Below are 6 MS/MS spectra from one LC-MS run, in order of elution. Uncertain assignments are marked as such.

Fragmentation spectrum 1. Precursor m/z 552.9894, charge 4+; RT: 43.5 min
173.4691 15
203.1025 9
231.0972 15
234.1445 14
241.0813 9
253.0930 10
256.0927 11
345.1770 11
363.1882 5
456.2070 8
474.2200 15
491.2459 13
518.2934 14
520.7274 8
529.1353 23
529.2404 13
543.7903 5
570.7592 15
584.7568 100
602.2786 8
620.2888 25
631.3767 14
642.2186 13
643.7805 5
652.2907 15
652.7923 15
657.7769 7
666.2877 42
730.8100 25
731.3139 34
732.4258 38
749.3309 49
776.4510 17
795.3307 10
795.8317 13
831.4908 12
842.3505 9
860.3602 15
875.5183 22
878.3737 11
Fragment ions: {"y2": 234.1445, "b2": 253.0930, "y3-18": 345.1770, "y3": 363.1882, "b7^2+": 456.2070, "y4-17": 474.2200, "y4": 491.2459, "b8^2+": 520.7274, "b4": 529.1353, "b9^2+": 584.7568, "y5-18": 602.2786, "y5": 620.2888, "b5": 642.2186, "b10-17^2+": 657.7769, "b10^2+": 666.2877, "b11^2+": 730.8100, "y6-18": 731.3139, "y6": 749.3309, "b12^2+": 795.3307, "b12^2+ isotope": 795.8317, "y7-18": 860.3602, "y7": 878.3737}
Possible peptides: {"HDC(cm)DLLREQYEEEQESK": "99%"}
Chemical formula: C90H137N25O38S
Cleavages seen: 12 of 16
Observed mass: 2207.928 Da

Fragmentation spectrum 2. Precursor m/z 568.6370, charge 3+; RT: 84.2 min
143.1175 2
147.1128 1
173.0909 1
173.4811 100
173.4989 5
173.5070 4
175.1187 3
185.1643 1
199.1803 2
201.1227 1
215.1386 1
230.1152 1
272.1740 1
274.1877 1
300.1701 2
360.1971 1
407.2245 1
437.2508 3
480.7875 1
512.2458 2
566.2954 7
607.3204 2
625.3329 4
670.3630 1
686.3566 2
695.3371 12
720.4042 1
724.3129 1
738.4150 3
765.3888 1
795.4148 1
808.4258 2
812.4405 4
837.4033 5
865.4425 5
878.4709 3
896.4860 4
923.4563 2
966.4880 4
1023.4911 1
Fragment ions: {"b2": 173.0909, "y1": 175.1187, "y2": 274.1877, "y3": 437.2508, "b5": 512.2458, "y4": 566.2954, "b6-18": 607.3204, "b6": 625.3329, "y5": 695.3371, "b7-18": 720.4042, "b7": 738.4150, "b14^2+": 765.3888, "y6": 808.4258, "y7": 865.4425, "b9-18": 878.4709, "b9": 896.4860, "y8": 966.4880}
Possible peptides: {"TATHTLITGLEEYVR": "99%"}
Chemical formula: C75H122N20O25
Cleavages seen: 11 of 14
Observed mass: 1702.889 Da

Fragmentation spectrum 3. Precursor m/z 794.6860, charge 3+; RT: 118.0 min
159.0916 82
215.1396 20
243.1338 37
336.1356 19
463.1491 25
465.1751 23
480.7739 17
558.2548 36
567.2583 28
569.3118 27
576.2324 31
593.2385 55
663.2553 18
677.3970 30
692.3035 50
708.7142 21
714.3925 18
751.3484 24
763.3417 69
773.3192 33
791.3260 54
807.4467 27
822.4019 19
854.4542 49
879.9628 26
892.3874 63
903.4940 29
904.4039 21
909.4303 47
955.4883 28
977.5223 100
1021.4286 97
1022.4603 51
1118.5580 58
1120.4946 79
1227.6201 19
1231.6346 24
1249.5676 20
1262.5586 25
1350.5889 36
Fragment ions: {"y2": 336.1356, "b4": 463.1491, "y3": 465.1751, "b5": 576.2324, "y4": 593.2385, "y5": 692.3035, "y6": 763.3417, "b7-18": 773.3192, "b7": 791.3260, "y7": 892.3874, "b8": 904.4039, "y8": 1021.4286, "y9": 1120.4946, "b11": 1262.5586, "y11": 1350.5889}
Possible peptides: {"M(ox)EADLSQLQTEVEEAVQEC(cm)R": "99%"}
Chemical formula: C95H156N26O41S2
Cleavages seen: 13 of 19
Observed mass: 2381.036 Da

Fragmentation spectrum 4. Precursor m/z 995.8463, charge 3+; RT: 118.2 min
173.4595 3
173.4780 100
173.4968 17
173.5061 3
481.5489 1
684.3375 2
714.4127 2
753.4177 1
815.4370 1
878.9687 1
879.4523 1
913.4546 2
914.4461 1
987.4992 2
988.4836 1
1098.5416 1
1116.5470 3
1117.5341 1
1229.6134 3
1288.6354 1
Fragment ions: {"y6": 714.4127, "b17^2+": 878.9687, "y8-17": 913.4546, "y9": 987.4992, "y10-18": 1098.5416, "y10": 1116.5470, "y11": 1229.6134, "b13": 1288.6354}
Possible peptides: {"KADLNSITESSAALQNLIEGSEPVLEEK": "60%", "anything else": "40%"}
Observed mass: 2984.517 Da

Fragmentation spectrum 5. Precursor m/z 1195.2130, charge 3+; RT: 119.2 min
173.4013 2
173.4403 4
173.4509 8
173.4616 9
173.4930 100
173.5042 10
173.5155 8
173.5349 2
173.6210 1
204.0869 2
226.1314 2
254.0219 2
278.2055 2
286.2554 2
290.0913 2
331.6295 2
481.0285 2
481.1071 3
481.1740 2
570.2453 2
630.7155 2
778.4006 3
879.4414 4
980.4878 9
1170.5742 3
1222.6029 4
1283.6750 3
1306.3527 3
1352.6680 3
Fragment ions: {"y8": 778.4006, "y9": 879.4414, "y10": 980.4878, "b10": 1170.5742, "y12": 1222.6029, "b11": 1283.6750, "b12-18": 1352.6680}
Possible peptides: {"GLIDHQTYLELSEQEC(cm)EWEEITTSSSDGVVK": "60%", "anything else": "40%"}
Observed mass: 3582.617 Da

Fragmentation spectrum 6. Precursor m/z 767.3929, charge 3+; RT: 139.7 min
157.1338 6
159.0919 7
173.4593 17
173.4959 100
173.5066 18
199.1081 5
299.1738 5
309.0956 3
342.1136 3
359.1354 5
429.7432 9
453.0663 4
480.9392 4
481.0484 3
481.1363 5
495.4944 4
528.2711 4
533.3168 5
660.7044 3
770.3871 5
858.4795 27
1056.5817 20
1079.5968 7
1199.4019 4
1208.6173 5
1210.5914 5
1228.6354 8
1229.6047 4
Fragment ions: {"a2": 157.1338, "imm W": 159.0919, "b3": 299.1738, "WGD internal": 359.1354, "y7^2+": 429.7432, "y4": 533.3168, "b7-17": 770.3871, "y7": 858.4795, "y9": 1056.5817, "y11": 1228.6354}
Possible peptides: {"ALNLTC(cm)IVWGDPTPEVSWLK": "90%"}
Chemical formula: C106H162N24O31S
Cleavages seen: 5 of 19
Observed mass: 2299.157 Da

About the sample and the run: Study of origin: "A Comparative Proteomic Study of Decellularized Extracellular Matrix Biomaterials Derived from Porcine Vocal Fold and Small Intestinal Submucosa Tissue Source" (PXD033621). Source organism: Sus scrofa. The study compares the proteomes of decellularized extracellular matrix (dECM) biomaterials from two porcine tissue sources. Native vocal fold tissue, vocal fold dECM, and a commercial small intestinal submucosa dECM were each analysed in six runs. Vocal fold dECM made by NaCl lysis, nuclease and isopropanol washes, then cryomilling. Lysates run as a single stacking gel band, reduced with DTT, alkylated with iodoacetic acid, trypsin digested. Nano-LC C18 3 h gradient, Orbitrap Fusion, HCD top speed. Experimental condition: material: vocal fold; treatment: decellularized. Proteolysis was carried out with trypsin. Measurements were performed with Orbitrap Fusion as the instrument.